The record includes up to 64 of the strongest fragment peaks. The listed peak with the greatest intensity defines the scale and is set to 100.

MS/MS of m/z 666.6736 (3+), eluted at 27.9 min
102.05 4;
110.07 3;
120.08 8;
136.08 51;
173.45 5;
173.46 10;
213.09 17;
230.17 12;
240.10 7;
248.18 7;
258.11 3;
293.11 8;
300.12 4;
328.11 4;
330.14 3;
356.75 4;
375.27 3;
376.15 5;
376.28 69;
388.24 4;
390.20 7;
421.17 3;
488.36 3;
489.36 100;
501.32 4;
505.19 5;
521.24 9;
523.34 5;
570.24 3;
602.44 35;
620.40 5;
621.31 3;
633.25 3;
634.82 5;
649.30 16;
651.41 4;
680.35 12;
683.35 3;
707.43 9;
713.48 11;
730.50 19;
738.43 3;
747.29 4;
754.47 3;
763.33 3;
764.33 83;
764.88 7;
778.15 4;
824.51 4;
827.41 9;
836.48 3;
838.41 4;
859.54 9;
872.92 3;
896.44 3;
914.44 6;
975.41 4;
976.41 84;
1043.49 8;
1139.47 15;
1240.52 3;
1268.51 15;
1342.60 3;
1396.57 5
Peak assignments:
376.28: y1
489.36: y2
602.44: y3
730.50: y4
859.54: y5
390.20: b1
521.24: b2
649.30: b3
764.33: b4
976.41: b6
1139.47: b7
1268.51: b8
1396.57: b9
713.48: y4-NH3
621.31: a3
1240.52: a8
213.09: internal DP
240.10: internal EQ-H2O
258.11: internal EQ
293.11: internal YE
328.11: internal DPD
376.15: internal PDY
421.17: internal YEQ
505.19: internal PDYE
633.25: internal PDYEQ
102.05: imm. E
136.08: imm. Y
230.17: intact tag
ID: (+229.16)-C(+57.02)MQDPDYEQLLK(+229.16)
Probability: 99%
Modified residues: a TMT 6/10/11-plex tag on the N-terminus, carbamidomethylation on C1 and a TMT 6/10/11-plex tag on K12
Precursor mass error: -0.7 ppm
Matched intensity: 78%
From protein: L-amino-acid oxidase (IL4I1, Q96RQ9)
Species: Homo sapiens
Order taken from the database: P5-D6

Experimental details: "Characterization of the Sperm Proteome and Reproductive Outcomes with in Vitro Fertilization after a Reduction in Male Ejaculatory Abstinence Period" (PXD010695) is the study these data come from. Species sampled: Homo sapiens. Proteins were proteolysed with trypsin. Fragment spectra were generated by HCD and measured on Orbitrap Fusion.